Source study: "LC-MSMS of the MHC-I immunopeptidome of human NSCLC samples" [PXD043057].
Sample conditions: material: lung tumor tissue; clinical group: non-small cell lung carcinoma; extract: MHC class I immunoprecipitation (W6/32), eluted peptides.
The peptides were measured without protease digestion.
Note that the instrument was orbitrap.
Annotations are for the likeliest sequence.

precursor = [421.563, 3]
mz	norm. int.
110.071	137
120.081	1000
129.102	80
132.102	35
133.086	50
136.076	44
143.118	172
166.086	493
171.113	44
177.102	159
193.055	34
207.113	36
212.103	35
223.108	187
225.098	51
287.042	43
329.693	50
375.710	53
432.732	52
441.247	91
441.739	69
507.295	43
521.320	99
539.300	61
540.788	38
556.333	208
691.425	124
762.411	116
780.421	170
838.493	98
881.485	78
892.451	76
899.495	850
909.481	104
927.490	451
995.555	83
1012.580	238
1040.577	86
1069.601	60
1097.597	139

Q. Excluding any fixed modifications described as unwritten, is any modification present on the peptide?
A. Modifications to report: none.

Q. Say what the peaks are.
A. 110.071 imm(H) | 120.081 imm(F) | 143.118 internal LG-CO | 166.086 y1 | 171.113 internal LG | 223.108 y2 | 225.098 internal HS | 539.300 b4-NH3 | 540.788 b9-NH3++ | 556.333 b4 | 762.411 b6-H2O | 780.421 b6 | 899.495 a7 | 909.481 b7-H2O | 927.490 b7 | 1012.580 a8 | 1040.577 b8 | 1069.601 a9 | 1097.597 b9

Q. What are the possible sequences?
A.
1. RRKDHSFLGF, probability 99%

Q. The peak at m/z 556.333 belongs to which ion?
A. For m/z 556.333, the assignment is b4: the first 4 residues (RRKD), charge 1+.

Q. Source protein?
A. Src kinase-associated phosphoprotein 2 (SKAP2, O75563), residues 126 to 135.

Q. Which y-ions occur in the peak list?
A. y1 and y2.